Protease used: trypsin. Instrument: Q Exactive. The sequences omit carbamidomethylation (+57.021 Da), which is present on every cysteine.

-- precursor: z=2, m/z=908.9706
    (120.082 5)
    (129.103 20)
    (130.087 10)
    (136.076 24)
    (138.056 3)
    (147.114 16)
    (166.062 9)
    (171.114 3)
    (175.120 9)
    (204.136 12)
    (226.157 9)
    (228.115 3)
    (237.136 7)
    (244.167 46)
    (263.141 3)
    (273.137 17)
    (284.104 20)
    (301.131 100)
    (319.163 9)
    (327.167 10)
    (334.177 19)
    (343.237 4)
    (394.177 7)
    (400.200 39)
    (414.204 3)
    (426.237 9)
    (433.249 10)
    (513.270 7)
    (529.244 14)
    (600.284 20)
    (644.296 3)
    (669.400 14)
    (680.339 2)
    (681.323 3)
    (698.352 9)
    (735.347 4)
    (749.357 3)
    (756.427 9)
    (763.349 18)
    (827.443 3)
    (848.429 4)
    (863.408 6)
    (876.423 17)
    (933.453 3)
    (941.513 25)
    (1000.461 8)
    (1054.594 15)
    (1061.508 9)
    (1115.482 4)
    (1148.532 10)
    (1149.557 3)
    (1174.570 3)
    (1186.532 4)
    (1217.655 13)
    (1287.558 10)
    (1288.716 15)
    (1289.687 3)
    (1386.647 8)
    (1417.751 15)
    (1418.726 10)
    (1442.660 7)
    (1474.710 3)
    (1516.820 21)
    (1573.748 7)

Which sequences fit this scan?
* YHVEAYLGQSPTQVPK, probability 0.99

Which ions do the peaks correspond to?
129.103: y1-H2O
130.087: y1-NH3
136.076: immonium Y
147.114: y1
171.114: internal LG
226.157: y2-H2O
237.136: internal HV
244.167: y2
273.137: a2
301.131: b2
327.167: internal PTQ
334.177: internal YLG
343.237: y3
400.200: b3
414.204: internal QSPT
426.237: internal PTQV
529.244: b4
600.284: b5
669.400: y6
735.347: a6
756.427: y7
763.349: b6
827.443: y15++
876.423: b7
933.453: b8
941.513: y9
1054.594: y10
1061.508: b9
1148.532: b10
1217.655: y11
1288.716: y12
1417.751: y13
1474.710: b13
1516.820: y14
1573.748: b14

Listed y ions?
y1, y2, y3, y6, y7, y9, y10, y11, y12, y13, y14 and y15.

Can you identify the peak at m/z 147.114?
The peak at m/z 147.114 is assigned to y1, which represents the last residue (K), charge 1+.